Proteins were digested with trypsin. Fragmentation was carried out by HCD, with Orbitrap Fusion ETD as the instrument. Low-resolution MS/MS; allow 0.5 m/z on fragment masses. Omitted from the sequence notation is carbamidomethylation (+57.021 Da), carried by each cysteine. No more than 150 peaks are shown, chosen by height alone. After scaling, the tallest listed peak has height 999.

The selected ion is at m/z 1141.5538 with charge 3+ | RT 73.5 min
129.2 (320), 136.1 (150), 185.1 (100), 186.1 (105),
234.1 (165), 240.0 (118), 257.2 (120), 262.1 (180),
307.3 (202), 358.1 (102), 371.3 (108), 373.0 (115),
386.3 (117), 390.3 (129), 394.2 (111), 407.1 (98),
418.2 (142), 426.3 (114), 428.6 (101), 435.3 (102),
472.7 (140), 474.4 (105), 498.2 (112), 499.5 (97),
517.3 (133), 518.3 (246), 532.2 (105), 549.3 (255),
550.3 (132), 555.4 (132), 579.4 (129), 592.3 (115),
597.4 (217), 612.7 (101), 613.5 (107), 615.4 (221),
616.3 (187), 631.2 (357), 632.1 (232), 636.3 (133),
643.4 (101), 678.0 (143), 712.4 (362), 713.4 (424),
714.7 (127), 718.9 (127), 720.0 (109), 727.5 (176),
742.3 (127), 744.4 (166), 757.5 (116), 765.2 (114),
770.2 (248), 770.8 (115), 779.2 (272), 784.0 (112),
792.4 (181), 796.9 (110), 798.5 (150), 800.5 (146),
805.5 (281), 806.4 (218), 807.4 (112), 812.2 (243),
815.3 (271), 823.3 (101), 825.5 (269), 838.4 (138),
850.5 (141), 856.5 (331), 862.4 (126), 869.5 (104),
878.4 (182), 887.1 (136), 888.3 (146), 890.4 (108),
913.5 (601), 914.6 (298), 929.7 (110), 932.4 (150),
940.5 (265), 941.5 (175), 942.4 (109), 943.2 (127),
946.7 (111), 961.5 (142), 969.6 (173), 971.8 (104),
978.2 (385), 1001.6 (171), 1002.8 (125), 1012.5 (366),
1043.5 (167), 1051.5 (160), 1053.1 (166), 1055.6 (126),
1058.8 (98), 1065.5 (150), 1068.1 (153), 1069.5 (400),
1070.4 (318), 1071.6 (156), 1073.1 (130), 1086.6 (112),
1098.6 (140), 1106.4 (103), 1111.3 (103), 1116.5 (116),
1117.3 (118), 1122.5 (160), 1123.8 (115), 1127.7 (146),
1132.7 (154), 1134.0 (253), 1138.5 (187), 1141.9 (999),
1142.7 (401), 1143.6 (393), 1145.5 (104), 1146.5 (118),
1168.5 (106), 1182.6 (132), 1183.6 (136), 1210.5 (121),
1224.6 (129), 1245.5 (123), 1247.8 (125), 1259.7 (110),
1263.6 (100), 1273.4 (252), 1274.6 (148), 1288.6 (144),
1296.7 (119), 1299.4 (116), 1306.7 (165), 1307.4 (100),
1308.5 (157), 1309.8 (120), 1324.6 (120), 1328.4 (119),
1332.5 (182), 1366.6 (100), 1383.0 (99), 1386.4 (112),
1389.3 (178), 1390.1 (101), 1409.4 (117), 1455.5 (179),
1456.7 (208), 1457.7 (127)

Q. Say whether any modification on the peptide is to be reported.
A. Negative.

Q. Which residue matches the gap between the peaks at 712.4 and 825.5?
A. Taking the difference yields 113.1, in agreement with leucine or isoleucine (L/I), residue mass 113.1.

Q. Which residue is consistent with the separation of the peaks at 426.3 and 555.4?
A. A residue mass of 129.0, that of glutamate (E), matches the observed gap of 129.1.

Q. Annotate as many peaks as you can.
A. [(129.2, "y1-H2O"), (136.1, "immonium Y"), (185.1, "b2"), (307.3, "y2"), (418.2, "y3-NH3"), (426.3, "b4"), (435.3, "y3"), (532.2, "y4-NH3"), (549.3, "y4"), (555.4, "b5"), (712.4, "y5"), (779.2, "b13++"), (792.4, "y13++"), (825.5, "y6"), (940.5, "y7"), (1051.5, "y8-H2O"), (1069.5, "y8"), (1070.4, "y8 13C"), (1145.5, "b10"), (1182.6, "y9")]

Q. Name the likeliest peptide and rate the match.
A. AIKLEQEFGEYFTAIVQGDTLEDIYNQCK
Probability: 0.99

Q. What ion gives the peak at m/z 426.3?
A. m/z 426.3, ion b4, the first 4 residues (AIKL), charge 1+.

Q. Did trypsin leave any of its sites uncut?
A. Number missed: 1, directly after K3.

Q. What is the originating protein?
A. Disks large homolog 2 (Dlg2, Q91XM9), residues 805 to 833.

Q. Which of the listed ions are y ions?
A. y2, y3, y4, y5, y6, y7, y8, y9 and y13.